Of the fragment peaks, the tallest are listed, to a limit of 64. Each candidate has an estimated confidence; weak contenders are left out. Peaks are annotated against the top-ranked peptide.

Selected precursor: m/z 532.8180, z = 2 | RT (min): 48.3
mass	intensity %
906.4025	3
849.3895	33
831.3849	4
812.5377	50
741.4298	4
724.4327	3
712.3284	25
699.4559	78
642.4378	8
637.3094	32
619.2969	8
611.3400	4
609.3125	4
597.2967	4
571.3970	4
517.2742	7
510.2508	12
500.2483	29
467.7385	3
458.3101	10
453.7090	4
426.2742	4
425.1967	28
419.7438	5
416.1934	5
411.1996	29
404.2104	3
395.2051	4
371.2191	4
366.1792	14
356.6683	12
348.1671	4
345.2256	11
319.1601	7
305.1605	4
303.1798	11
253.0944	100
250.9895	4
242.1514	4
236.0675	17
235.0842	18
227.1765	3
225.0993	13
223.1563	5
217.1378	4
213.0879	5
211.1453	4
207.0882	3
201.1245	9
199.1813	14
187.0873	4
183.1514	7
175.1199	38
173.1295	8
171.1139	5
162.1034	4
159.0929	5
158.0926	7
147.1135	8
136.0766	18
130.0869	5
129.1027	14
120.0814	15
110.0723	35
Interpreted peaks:
253.0944,b2
699.4559,y7
812.5377,y8
175.1199,y1
110.0723,immonium H
235.0842,b2-H2O
199.1813,int(LL-CO)
366.1792,b3
225.0993,a2
345.2256,y3
458.3101,y4
642.4378,y6
158.0926,y1-NH3
171.1139,int(IG)
348.1671,b3-H2O
571.3970,y5
242.1514,int(IGA)
227.1765,int(LL)
Leading candidate: DHIGALLAVR
Confidence: 0.99
Mods: none
Error: +7.2 ppm
Explained intensity: 49%
Bond coverage: 7 of 9
Organism: Homo sapiens
Precursor neutral mass: 1063.621 Da

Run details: The sample originates from Homo sapiens. MS2 fragmentation method: HCD.